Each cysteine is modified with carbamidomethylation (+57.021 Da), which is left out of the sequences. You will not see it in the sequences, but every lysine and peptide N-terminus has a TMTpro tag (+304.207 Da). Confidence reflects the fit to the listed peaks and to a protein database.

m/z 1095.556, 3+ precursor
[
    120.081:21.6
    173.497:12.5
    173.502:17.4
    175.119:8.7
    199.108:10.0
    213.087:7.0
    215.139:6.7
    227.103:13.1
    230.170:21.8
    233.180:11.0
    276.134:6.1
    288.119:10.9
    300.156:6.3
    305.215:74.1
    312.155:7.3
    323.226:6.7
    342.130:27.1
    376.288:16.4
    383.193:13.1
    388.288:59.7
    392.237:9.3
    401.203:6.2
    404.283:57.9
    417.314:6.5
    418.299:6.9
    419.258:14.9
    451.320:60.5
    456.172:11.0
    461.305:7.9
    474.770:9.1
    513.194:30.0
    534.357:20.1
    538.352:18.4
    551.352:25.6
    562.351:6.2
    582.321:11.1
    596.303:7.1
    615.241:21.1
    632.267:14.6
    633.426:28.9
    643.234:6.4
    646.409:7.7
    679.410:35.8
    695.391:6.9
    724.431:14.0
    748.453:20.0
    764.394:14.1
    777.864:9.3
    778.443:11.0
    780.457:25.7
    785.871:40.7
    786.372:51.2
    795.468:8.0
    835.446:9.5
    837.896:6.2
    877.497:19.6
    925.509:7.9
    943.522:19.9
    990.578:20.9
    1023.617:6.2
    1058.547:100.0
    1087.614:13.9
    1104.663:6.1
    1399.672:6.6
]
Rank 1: VFQTYDPEDNGFIADTLLEDVM[+15.9949]K (confidence 0.90)
Modified residues: oxidation on M22
Formula: C135[13C]14H228N28[15N]4O48S
Bonds covered: 8 of 22
Species: Rattus norvegicus
Neutral mass: 3283.646 Da
Stretches of unproven order: P7-D9, N10-M22
Explained peaks: F immonium (120.081) | int(ADT) (288.119) | int(IAD) (300.156) | intact tag (305.215) | int(DPE) (342.130) | a(1)+ (376.288) | int(IADT) (401.203) | b(1)+ (404.283) | y(1)+ (451.320) | int(PEDN) (456.172) | int(PEDNG) (513.194) | y(2)-CH4SO+ (534.357) | b(2)+ (551.352) | y(3)-CH4SO+ (633.426) | b(3)+ (679.410) | y(4)-CH4SO+ (748.453) | b(4)+ (780.457) | y(5)-CH4SO+ (877.497) | b(5)-H2O+ (925.509) | b(5)+ (943.522) | y(6)-CH4SO+ (990.578) | b(6)+ (1058.547) | b(9)+ (1399.672)

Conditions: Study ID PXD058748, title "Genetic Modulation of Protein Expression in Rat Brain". Organism: Rattus norvegicus. The sample: material: whole brain. Digest: trypsin. Mass spectrometer Orbitrap Fusion, fragmentation HCD.